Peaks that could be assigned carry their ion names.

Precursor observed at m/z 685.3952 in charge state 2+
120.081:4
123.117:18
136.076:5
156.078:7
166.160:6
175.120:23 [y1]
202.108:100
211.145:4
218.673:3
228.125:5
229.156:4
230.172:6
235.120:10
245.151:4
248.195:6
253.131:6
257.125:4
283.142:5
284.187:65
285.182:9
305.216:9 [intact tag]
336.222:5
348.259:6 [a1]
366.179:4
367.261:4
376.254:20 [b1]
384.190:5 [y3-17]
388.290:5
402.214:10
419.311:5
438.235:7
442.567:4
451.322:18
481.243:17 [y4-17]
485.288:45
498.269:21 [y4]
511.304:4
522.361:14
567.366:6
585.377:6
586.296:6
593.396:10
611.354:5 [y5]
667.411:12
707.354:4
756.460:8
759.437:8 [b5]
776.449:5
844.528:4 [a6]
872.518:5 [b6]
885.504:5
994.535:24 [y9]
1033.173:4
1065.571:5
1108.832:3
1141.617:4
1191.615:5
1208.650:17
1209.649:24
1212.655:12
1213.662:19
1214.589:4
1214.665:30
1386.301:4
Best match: (+304.21)-APANTIPPER
Confidence: 0.90
Not ruled out: none
Modifications: a TMTpro tag on the N-terminus
Precursor error: +5.3 ppm
Explained intensity: 20%
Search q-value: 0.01
From protein: Mitochondrial antiviral-signaling protein (Mavs, Q8VCF0)
Position in protein: 347-356
Taxon: Mus musculus

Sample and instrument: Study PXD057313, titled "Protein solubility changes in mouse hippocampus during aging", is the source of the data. Sample origin: Mus musculus. The sample: run type: fraction series; material: hippocampus; fraction: 27. Enzyme: trypsin. Instrument used: Orbitrap Exploris 480. Fragmentation used: HCD.